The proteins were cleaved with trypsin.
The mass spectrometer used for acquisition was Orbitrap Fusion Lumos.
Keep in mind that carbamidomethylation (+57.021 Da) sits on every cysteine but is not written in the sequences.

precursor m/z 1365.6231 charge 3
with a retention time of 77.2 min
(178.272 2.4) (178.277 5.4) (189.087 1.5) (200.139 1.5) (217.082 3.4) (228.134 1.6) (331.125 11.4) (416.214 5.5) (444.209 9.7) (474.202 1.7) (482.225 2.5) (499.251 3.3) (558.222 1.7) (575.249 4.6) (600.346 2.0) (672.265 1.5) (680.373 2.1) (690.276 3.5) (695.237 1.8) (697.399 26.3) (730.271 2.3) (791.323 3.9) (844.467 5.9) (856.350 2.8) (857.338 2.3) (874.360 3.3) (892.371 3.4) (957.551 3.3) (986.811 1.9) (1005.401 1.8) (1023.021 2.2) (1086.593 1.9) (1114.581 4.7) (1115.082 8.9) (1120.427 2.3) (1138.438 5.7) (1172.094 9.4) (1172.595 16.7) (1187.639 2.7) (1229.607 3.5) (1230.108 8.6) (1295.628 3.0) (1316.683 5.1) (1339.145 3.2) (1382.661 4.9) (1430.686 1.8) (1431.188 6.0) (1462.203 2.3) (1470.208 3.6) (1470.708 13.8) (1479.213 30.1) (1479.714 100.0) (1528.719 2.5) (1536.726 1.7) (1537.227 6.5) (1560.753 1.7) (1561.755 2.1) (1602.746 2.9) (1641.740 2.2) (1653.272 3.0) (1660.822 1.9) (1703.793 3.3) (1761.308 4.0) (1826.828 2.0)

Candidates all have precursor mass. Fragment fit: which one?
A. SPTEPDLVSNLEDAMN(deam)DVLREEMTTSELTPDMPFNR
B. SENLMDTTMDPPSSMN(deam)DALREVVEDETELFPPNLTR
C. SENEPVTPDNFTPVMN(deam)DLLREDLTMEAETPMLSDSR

It's B: SENLMDTTMDPPSSMN(deam)DALREVVEDETELFPPNLTR. Matched b and y ions by option: 0 for A, 22 for B and 3 for C.

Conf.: good
Peak assignments:
mz,ion
189.087,a2+
200.139,int NL-CO
217.082,b2+
228.134,int NL
331.125,b3+
416.214,a4+
444.209,b4+
474.202,int NLMD
558.222,b5-NH3+
575.249,b5+
600.346,y5+
672.265,b6-H2O+
680.373,y6-NH3+
690.276,b6+
697.399,y6+
791.323,b7+
844.467,y7+
874.360,b8-H2O+
892.371,b8+
957.551,y8+
1005.401,b9-H2O+
1086.593,y9+
1114.581,y19++
1115.082,y19++ isotope
1120.427,b10-H2O+
1138.438,b10+
1172.094,y20++
1172.595,y20++ isotope
1187.639,y10+
1229.607,y21++
1230.108,y21++ isotope
1316.683,y11+
1430.686,y25++
1470.208,y26-H2O++
1470.708,y26-NH3++
1479.213,y26++
1479.714,y26++ isotope
1536.726,y27++
1560.753,y13+
1561.755,y13+ isotope